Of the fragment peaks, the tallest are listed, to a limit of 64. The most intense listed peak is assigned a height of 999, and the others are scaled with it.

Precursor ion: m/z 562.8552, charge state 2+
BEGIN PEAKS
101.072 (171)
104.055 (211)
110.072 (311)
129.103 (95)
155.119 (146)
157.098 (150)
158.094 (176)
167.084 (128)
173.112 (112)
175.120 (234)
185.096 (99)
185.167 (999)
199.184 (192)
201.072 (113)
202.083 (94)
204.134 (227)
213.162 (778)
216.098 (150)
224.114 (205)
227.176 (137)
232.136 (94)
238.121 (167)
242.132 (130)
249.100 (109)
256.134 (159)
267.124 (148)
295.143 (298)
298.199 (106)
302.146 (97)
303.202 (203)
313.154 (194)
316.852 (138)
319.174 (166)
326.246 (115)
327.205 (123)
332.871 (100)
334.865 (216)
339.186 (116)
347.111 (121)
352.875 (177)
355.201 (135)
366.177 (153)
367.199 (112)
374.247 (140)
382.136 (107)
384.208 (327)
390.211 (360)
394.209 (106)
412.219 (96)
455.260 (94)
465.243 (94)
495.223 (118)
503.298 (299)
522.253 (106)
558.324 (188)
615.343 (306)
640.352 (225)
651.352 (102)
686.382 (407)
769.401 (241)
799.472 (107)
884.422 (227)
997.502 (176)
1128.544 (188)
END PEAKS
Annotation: 129.103 y1-H2O, 185.167 a2, 204.134 y2, 213.162 b2, 303.202 y3, 326.246 b3, 374.247 y4, 412.219 int PSAVG, 558.324 y6, 615.343 y7, 686.382 y8, 799.472 y9
Best match: LVILAGPSAVGK
Estimated confidence: 0.99
Runners-up: none found
Mods: none | Precursor mass error: -0.6 ppm | Share of listed intensity explained: 30% | Bonds covered: 8 of 11 | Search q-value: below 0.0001 | Protein match: Guanylate kinase (gmk, Q8NQ42) | Organism: Corynebacterium glutamicum | Order taken from the database: L1-V2, P7-S8, G11-K12
Probable second peptide in the scan: MDPSQMLDEHIASGR (3+, m/z 562.92): 175.120 y1, 319.174 y3, 390.211 y4, 640.352 y6, 884.422 y8, 997.502 y9, 1128.544 y10

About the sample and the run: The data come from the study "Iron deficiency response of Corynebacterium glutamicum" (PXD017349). The analysed material came from Corynebacterium glutamicum ATCC 13032. Conditions of this sample: strain: ATCC 13032; genotype: wild type; material: cells; medium: glucose minimal medium; time: late exponential phase; treatment: regular iron; dose: 36 µM iron. The digestion used trypsin. Spectra were acquired on TripleTOF 6600.